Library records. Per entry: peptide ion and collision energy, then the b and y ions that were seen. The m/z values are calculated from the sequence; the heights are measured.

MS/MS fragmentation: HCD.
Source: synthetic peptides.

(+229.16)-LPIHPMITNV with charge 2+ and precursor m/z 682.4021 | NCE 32
232.129;8 [y2] 333.177;6 [y3] 343.254;25 [b1]
394.255;29 [b5++] 440.307;3 [b2] 459.775;91 [b6++]
516.317;62 [b7++] 553.391;34 [b3] 566.841;20 [b8++]
623.863;20 [b9++] 674.354;28 [y6] 690.450;100 [b4]
811.413;2 [y7] 918.543;6 [b6] 1021.550;3 [y9]
1031.627;3 [b7]

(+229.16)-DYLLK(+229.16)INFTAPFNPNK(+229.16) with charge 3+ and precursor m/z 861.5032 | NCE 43
294.189;6 [y3++] 345.197;54 [b1] 351.211;1 [y4++]
376.276;50 [y1] 490.319;18 [y2] 508.260;42 [b2]
546.347;45 [b5++] 587.371;100 [y3] 602.889;16 [b6++]
621.345;43 [b3] 659.910;45 [b7++] 701.414;21 [y4]
733.445;19 [b8++] 734.429;29 [b4] 783.968;14 [b9++]
819.487;8 [b10++] 848.483;5 [y5] 945.536;22 [y6]
1016.573;4 [y7] 1091.687;8 [b5] 1117.620;2 [y8]
1204.771;3 [b6] 1318.813;2 [b7]

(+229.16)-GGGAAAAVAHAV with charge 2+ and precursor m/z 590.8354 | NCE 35
189.123;2 [y2] 326.182;37 [y3] 397.219;8 [y4]
401.235;2 [b3] 472.272;7 [b4] 496.777;32 [b10++]
532.296;15 [b11++] 543.309;20 [b5] 567.325;2 [y6]
614.346;39 [b6] 685.383;96 [b7] 784.451;70 [b8]
855.489;100 [b9]

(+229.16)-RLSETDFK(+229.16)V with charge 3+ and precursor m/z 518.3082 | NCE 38
118.086;4 [y1] 193.639;8 [b1++] 250.181;2 [b2++]
293.697;2 [b3++] 358.219;15 [b4++] 386.271;6 [b1]
408.742;6 [b5++] 466.256;100 [b6++] 475.344;36 [y2]
539.790;7 [b7++] 586.387;2 [b3] 622.413;45 [y3]
715.430;4 [b4] 718.419;4 [b8++] 737.440;15 [y4]
838.487;9 [y5] 931.505;16 [b6] 967.530;1 [y6]
1054.562;1 [y7] 1078.573;5 [b7]

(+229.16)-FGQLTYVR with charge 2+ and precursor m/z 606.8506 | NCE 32
175.119;100 [y1] 274.187;8 [y2] 377.239;18 [b1]
434.260;12 [b2] 437.251;9 [y3] 538.298;11 [y4]
562.319;59 [b3]

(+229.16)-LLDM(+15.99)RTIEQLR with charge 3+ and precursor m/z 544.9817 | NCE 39
175.119;23 [y1] 288.203;2 [y2] 343.254;15 [b1]
416.262;10 [y3] 456.338;10 [b2] 458.272;6 [y7++]
531.790;29 [y8++] 544.820;6 [b7++] 545.304;31 [y4]
571.365;100 [b3] 609.342;2 [b8++] 658.388;8 [y5]
673.371;2 [b9++] 759.436;10 [y6]

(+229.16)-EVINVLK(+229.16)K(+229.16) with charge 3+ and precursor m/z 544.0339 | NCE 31
359.213;70 [b1] 367.270;18 [y2++] 376.276;55 [y1]
423.812;36 [y3++] 458.281;46 [b2] 473.347;27 [y4++]
530.368;64 [y5++] 571.365;34 [b3] 586.910;79 [y6++]
627.913;57 [b7++] 636.444;100 [y7++] 685.408;32 [b4]
733.534;20 [y2] 784.477;22 [b5] 846.618;14 [y3]
897.561;8 [b6] 945.686;4 [y4] 1059.729;6 [y5]

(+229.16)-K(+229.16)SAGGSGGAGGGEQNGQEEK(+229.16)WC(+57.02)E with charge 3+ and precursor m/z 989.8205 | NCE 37
294.218;7 [b1++] 308.091;30 [y2] 337.734;10 [b2++]
401.763;11 [b4++] 430.274;9 [b5++] 473.790;17 [b6++]
494.170;9 [y3] 502.300;23 [b7++] 530.811;77 [b8++]
566.330;56 [b9++] 587.428;33 [b1] 594.841;53 [b10++]
623.351;51 [b11++] 651.862;75 [b12++] 674.460;15 [b2]
716.383;100 [b13++] 745.497;19 [b3] 780.413;44 [b14++]
802.519;12 [b4] 837.434;34 [b15++] 851.428;70 [y4]
859.540;20 [b5] 865.945;21 [b16++] 929.974;14 [b17++]
946.572;19 [b6] 980.471;43 [y5] 1003.594;15 [b7]
1059.017;8 [b19++] 1060.615;24 [b8] 1109.513;48 [y6]
1131.652;26 [b9] 1188.674;19 [b10] 1237.572;11 [y7]
1245.695;11 [b11] 1294.594;39 [y8] 1302.717;12 [b12]
1408.636;17 [y9] 1431.759;20 [b13]

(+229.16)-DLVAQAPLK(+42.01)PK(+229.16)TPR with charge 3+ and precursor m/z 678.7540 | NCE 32
175.119;7 [y1] 272.172;13 [y2] 345.197;43 [b1]
373.219;6 [y3] 414.269;36 [y5++] 458.281;36 [b2]
499.321;14 [y6++] 555.863;2 [y7++] 557.350;57 [b3]
604.390;100 [y8++] 628.387;37 [b4] 639.908;27 [y9++]
703.938;14 [y10++] 730.477;3 [y4] 739.456;32 [y11++]
756.445;46 [b5] 788.990;19 [y12++] 831.521;4 [b11++]
845.532;19 [y13++] 882.045;4 [b12++] 924.535;2 [b7]
930.572;7 [b13++] 997.636;10 [y6] 1037.619;8 [b8]
1110.720;7 [y7] 1207.772;32 [y8] 1278.810;5 [y9]

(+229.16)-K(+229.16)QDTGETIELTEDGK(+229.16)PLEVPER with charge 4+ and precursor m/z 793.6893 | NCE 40
175.119;73 [y1] 294.218;10 [b1++] 358.247;8 [b2++]
401.214;46 [y3] 415.760;100 [b3++] 466.284;11 [b4++]
494.795;20 [b5++] 500.283;65 [y4] 559.316;90 [b6++]
587.428;13 [b1] 598.864;4 [y8++] 609.840;83 [b7++]
627.374;62 [y9++] 629.325;13 [y5] 666.382;25 [b8++]
684.888;9 [y10++] 715.487;4 [b2] 730.904;61 [b9++]
742.409;12 [y6] 749.409;6 [y11++] 778.432;8 [b15+++]
787.445;4 [b10++] 799.933;10 [y12++] 830.514;23 [b3]
839.462;77 [y7] 856.475;8 [y13++] 920.996;5 [y14++]
1117.625;19 [b6] 1218.673;9 [b7] 1253.741;22 [y9]

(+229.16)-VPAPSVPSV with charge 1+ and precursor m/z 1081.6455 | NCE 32
205.118;2 [y2] 302.171;46 [y3] 329.239;100 [b1]
401.239;5 [y4] 426.291;11 [b2] 497.328;57 [b3]
585.324;23 [y6] 594.381;1 [b4] 656.361;2 [y7]
681.413;40 [b5] 753.414;26 [y8] 780.482;54 [b6]
964.567;2 [b8]

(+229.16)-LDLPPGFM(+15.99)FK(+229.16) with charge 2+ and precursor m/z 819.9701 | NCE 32
343.254;13 [b1] 376.276;8 [y1] 458.281;100 [b2]
486.265;3 [y6++] 523.344;7 [y2] 534.791;21 [y7++]
571.365;69 [b3] 668.418;12 [b4] 670.380;2 [y3]
817.448;1 [y4] 822.492;2 [b6] 874.469;2 [y5]
969.561;4 [b7] 971.522;10 [y6] 1068.575;38 [y7]
1116.596;2 [b8] 1181.659;12 [y8] 1263.665;1 [b9]
1296.686;4 [y9]